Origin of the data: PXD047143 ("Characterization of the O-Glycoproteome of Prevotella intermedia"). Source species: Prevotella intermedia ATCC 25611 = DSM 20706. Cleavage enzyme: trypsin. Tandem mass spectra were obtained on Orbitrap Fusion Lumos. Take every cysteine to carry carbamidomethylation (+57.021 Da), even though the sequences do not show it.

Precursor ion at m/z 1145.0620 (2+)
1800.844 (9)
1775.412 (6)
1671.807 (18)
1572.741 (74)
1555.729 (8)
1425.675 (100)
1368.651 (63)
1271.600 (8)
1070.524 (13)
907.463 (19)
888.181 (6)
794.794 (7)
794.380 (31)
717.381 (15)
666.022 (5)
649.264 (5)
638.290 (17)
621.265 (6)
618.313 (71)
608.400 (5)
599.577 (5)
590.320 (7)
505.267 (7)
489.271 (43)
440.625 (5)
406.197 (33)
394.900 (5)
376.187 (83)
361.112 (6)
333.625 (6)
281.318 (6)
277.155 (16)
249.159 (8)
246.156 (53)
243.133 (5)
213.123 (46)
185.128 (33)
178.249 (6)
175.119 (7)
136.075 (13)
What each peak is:
175.119 y1 +R
246.156 y2 +A
638.290 y5 +NYD
794.380 y7 +GV
907.463 y8 +I
1070.524 y9 +Y
1271.600 y11 +SN
1368.651 y12 +P
1425.675 y13 +G
1572.741 y14 +F
1671.807 y15 +V
1800.844 y16 +E
213.123 b2 +[+26.0157]-SV
376.187 b3 +Y
489.271 b4 +L
618.313 b5 +E
717.381 b6 +V
621.265 y5-17
1555.729 y14-17
185.128 a2
590.320 a5
243.133 internal LE
249.159 internal YL-28
277.155 internal YL
406.197 internal YLE
505.267 internal VYLE
136.075 imm Y
Suggested sequence: [+26.0157]-SVYLEVFGPSNYIGVNYDAR
Match confidence: good
Close rivals: none close
PTMs: an acetaldehyde adduct on the N-terminus
Theoretical neutral mass: 2288.1113 Da
Mass error: -0.8 ppm
Bond coverage: 14 of 19
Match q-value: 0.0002
Precursor neutral mass: 2288.109 Da
Stretches of unproven order: S1-V2, S10-N11, G14-V15, N16-D18